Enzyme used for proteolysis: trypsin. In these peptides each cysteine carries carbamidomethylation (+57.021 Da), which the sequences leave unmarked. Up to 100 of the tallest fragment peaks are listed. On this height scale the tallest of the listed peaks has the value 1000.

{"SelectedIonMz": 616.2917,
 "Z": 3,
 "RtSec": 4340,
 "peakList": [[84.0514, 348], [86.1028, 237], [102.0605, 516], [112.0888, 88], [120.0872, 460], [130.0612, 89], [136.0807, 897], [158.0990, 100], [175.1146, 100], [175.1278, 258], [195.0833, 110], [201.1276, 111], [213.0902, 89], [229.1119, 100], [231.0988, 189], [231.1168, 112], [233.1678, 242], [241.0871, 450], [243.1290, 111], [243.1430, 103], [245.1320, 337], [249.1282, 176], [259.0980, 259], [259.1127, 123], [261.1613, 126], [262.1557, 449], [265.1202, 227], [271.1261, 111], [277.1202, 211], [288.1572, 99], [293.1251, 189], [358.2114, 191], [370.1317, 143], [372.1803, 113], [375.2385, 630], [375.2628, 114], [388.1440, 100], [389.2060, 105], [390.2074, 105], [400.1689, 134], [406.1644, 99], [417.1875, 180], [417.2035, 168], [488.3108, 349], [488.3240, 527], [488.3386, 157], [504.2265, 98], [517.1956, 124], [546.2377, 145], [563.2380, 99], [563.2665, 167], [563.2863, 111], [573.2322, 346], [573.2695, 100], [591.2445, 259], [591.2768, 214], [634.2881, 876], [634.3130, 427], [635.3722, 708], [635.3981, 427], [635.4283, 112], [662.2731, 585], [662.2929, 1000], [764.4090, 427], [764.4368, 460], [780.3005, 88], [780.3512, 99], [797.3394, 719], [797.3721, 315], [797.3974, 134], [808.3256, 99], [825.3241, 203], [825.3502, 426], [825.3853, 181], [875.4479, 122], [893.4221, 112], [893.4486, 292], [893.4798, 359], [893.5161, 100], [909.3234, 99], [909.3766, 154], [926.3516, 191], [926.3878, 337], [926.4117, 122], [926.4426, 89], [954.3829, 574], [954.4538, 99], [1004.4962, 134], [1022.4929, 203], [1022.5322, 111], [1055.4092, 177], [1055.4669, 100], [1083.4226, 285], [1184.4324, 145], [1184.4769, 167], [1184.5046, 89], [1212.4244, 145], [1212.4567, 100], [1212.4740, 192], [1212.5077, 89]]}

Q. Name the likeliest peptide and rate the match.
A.
1. RMESSAYEEEFLLSR, probability 0.99

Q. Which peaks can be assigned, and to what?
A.
  112.0888 immonium R-NH3
  175.1146 y(1)
  245.1320 y(2)-NH3
  262.1557 y(2)
  271.1261 b(2)-NH3
  288.1572 b(2)
  358.2114 y(3)-NH3
  375.2385 y(3)
  389.2060 a(3)
  390.2074 internal-EFL
  400.1689 b(3)-NH3
  406.1644 internal-EEF
  417.1875 b(3)
  488.3240 y(4)
  504.2265 b(4)
  563.2665 a(5)
  573.2322 b(5)-H2O
  591.2445 b(5)
  635.3981 y(5)
  662.2929 b(6)
  764.4368 y(6)
  780.3512 y(13)²⁺
  797.3721 a(7)
  808.3256 b(7)-NH3
  825.3502 b(7)
  875.4479 y(7)-H2O
  893.4798 y(7)
  926.4117 a(8)
  954.3829 b(8)
  1004.4962 y(8)-H2O
  1022.5322 y(8)
  1083.4226 b(9)
  1184.5046 a(10)
  1212.4740 b(10)

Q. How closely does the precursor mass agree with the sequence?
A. Computed m/z 616.2928, giving -1.9 ppm error.